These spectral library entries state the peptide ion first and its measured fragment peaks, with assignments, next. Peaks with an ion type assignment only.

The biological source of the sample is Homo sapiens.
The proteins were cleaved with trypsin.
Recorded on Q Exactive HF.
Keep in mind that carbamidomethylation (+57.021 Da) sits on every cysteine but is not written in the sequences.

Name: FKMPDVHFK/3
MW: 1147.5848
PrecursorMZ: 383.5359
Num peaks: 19
110.0713 17 Imm-H
120.0809 100 Imm-F
129.1024 83 y1-H2O
130.0866 6 y1-NH3
147.1129 10 y1
216.1240 7 y3++
265.6582 5 y4++
276.1710 8 b2
294.1815 10 y2
344.1298 2 internal MPD
352.1609 4 internal DVH
371.6982 13 y6++
407.2121 5 b3
431.2420 10 y3
449.2141 7 internal PDVH
530.3134 7 y4
596.2810 5 internal PDVHF
645.3376 7 y5
742.3900 19 y6
P(correct): 99%